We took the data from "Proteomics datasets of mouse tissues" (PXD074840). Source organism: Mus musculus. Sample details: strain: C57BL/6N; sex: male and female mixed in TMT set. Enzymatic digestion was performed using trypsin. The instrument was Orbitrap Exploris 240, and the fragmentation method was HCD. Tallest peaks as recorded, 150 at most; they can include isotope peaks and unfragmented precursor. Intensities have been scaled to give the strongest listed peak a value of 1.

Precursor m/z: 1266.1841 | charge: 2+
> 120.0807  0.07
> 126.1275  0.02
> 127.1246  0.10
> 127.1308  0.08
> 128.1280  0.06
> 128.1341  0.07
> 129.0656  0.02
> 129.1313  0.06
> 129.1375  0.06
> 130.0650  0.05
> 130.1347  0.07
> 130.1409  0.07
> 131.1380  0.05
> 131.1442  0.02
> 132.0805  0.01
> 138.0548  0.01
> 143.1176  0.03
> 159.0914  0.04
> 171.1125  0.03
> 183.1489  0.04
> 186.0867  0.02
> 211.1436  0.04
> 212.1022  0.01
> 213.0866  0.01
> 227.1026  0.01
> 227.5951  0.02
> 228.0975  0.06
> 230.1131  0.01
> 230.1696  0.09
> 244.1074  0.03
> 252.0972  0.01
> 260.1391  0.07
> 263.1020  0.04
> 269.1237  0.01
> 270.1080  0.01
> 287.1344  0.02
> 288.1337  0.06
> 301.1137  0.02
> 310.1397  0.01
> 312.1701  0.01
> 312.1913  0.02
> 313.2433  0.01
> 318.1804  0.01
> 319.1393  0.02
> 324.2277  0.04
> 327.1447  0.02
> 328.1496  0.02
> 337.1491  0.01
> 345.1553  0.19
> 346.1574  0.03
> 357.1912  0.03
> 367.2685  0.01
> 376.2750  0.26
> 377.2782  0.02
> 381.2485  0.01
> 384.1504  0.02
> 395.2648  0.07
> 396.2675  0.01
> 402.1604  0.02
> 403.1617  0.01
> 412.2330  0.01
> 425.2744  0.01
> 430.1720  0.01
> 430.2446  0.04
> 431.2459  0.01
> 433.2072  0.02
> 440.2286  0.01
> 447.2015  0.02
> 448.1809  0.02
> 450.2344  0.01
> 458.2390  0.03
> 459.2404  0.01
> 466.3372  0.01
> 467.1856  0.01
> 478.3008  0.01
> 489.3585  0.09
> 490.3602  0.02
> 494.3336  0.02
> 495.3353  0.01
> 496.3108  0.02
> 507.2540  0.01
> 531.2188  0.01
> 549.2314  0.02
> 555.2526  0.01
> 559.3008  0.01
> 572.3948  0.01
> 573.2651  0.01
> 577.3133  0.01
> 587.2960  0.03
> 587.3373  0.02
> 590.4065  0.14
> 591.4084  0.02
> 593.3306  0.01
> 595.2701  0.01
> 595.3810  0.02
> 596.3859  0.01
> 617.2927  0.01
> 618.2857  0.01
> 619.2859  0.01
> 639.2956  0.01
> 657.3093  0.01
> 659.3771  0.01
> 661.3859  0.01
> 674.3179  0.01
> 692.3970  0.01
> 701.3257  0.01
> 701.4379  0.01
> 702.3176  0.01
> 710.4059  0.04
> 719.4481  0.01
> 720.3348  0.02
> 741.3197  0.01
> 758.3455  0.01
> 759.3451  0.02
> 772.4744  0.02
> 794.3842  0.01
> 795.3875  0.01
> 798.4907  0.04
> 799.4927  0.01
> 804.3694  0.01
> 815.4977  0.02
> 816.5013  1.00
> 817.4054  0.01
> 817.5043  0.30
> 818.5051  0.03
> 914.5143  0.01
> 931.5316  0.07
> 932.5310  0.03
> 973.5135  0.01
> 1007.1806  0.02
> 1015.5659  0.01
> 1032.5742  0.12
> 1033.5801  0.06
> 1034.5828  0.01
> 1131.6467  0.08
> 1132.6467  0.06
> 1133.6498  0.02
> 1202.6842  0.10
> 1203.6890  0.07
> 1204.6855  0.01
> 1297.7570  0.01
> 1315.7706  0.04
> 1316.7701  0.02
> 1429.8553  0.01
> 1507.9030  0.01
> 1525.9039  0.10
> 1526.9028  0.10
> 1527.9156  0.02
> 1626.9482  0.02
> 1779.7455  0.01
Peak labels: 816.50 = y_5, 817.50 = y_5 13C, 376.28 = y_1, 345.16 = b_3, 590.41 = y_3, 1032.57 = y_7, 1525.90 = y_12, 127.12 = tag reporter, 1526.90 = y_12 13C, 1202.68 = y_9, 489.36 = y_2, 230.17 = tag ion, 1131.65 = y_8, 127.13 = tag reporter, 931.53 = y_6, 260.14 = a_2, 128.13 = tag reporter, 120.08 = F immonium, 130.14 = tag reporter, 130.13 = tag reporter, 1203.69 = y_9 13C, 395.26 = internal PLLA, 128.13 = tag reporter, 129.14 = tag reporter, 1033.58 = y_7 13C, 129.13 = tag reporter, 1132.65 = y_8 13C, 288.13 = b_2, 131.14 = tag reporter, 324.23 = internal PLL, 211.14 = internal PL, 798.49 = y_5-H2O, 1315.77 = y_10, 263.10 = internal FD, 159.09 = W immonium, 183.15 = internal PL-CO, 430.24 = a_4, 818.51 = y_5 13C2, 932.53 = y_6 13C, 458.24 = b_4, 143.12 = internal GL-CO, 357.19 = internal WGL, 244.11 = internal WG, 171.11 = internal GL, 587.30 = b_5-H2O, 346.16 = b_3 13C, 591.41 = y_3 13C, 433.21 = internal GLFD, 1527.92 = y_12 13C2, 377.28 = y_1 13C, 1316.77 = y_10 13C, 312.19 = internal TPL, 327.14 = b_3-H2O, 126.13 = tag reporter, 301.11 = internal DGQ, 759.35 = b_7-H2O, 287.13 = internal GQT, 131.14 = tag reporter, 494.33 = internal PLLAV, 328.15 = internal PET, 595.38 = internal PLLAVT, 448.18 = internal FDGQ, 402.16 = internal DGQT, 1133.65 = y_8 13C2, 720.33 = b_6, 186.09 = internal GQ, 490.36 = y_2 13C, 1626.95 = y_13, 310.14 = internal PET-H2O, 799.49 = y_5-H2O 13C, 1204.69 = y_9 13C2, 213.09 = internal DP, 1034.58 = y_7 13C2, 396.27 = internal PLLA 13C, 318.18 = internal GLF, 227.10 = internal PE, 701.44 = y_4-H2O, 1297.76 = y_10-H2O, 459.24 = b_4 13C, 702.32 = b_6-H2O, 719.45 = y_4, 212.10 = internal QT-H2O, 230.11 = internal QT, 1507.90 = y_12-H2O, 425.27 = internal TPLL, 440.23 = b_4-H2O, 572.39 = y_3-H2O, 596.39 = internal PLLAVT 13C, 403.16 = internal DGQT 13C, 431.25 = a_4 13C, 269.12 = internal GQT-H2O, 495.34 = internal PLLAV 13C
Putative IDs:
- TWGLFDGQTPLLAVTDPETIK(tmt): confident
Mods: a TMT 6/10/11-plex tag on K21
Error: +0.6 ppm
Protein's organism: Mus musculus
Order taken from the database: T1-W2, F5-D6, G7-Q8, P10-L11